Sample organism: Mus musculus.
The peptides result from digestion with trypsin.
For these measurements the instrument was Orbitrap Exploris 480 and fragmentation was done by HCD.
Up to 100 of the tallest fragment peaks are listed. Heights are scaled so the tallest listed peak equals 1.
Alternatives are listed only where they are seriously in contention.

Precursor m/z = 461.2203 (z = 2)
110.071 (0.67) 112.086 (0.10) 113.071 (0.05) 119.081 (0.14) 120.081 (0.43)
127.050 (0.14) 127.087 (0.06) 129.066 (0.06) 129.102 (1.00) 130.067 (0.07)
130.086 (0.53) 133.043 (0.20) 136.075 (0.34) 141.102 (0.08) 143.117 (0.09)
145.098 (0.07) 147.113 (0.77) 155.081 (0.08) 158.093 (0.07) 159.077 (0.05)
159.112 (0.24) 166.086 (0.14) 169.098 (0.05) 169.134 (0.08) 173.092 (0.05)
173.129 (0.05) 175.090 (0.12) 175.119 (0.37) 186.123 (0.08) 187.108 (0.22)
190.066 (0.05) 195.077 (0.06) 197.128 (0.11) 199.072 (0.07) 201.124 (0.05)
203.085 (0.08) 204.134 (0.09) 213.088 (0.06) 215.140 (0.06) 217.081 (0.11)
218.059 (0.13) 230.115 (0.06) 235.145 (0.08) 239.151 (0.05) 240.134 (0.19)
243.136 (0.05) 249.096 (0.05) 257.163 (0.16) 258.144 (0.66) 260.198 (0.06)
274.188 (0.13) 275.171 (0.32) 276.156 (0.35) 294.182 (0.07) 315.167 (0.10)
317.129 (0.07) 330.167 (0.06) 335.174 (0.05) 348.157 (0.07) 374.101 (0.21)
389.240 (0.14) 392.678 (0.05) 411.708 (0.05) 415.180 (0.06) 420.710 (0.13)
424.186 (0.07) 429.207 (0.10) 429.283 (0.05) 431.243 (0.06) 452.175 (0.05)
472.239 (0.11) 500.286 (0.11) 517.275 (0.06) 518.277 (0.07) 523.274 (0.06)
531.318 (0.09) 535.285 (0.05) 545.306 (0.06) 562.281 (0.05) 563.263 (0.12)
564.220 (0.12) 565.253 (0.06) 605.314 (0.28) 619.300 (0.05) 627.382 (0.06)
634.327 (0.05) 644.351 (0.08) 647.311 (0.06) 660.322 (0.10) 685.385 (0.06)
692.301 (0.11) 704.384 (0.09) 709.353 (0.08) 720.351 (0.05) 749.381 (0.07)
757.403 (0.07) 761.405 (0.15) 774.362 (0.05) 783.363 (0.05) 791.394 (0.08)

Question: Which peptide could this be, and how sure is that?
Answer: C(+57.02)GVSELEK
Est. probability: 99%
Other possibilities: nothing close

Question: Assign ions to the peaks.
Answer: 129.10 y1-H2O, 130.09 y1-NH3, 133.04 a1, 147.11 y1, 190.07 a2, 218.06 b2, 258.14 y2-H2O, 276.16 y2, 317.13 b3, 330.17 internal SEL, 389.24 y3, 518.28 y4, 605.31 y5, 704.38 y6, 761.41 y7

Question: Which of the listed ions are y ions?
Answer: y1, y2, y3, y4, y5, y6 and y7.

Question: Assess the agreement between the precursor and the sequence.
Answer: Taking 461.2209 as the calculated m/z, the error equals -1.4 ppm.

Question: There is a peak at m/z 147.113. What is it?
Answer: m/z 147.113 corresponds to y1, i.e. the last residue (K), charge 1+.